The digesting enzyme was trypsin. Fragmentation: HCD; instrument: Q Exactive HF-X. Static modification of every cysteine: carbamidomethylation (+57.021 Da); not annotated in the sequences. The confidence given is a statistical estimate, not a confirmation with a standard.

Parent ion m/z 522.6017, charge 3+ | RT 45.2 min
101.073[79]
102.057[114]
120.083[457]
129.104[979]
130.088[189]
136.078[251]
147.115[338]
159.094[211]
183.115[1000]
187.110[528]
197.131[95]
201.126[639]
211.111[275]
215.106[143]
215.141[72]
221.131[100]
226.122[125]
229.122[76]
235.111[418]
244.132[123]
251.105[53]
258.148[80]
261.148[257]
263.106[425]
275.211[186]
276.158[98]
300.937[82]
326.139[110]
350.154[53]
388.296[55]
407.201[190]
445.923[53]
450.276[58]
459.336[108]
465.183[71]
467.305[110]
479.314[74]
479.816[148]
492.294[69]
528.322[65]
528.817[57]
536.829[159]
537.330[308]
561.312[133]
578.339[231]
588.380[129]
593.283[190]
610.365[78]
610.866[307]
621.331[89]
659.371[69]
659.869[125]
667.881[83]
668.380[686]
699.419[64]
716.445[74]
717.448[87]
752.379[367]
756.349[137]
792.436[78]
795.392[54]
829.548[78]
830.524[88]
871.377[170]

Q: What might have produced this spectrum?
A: EIKPQVDYWMEK (confident, 99%)

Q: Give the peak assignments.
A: 147.115 = y1 +K; 276.158 = y2 +E; 407.201 = y3 +M; 593.283 = y4 +W; 756.349 = y5 +Y; 871.377 = y6 +D; 129.104 = y1-H2O; 130.088 = y1-NH3; 258.148 = y2-H2O; 450.276 = b4-H2O; 578.339 = b5-H2O; 792.436 = b7-H2O; 102.057 = a1; 215.141 = a2; 101.073 = imm(Q); 136.078 = imm(Y); 159.094 = imm(W)
Likely co-fragmented peptide: EVDFDKLQEAIKK [z=3] - 229.122 = b2; 275.211 = y2; 388.296 = y3; 459.336 = y4; 588.380 = y5; 716.445 = y6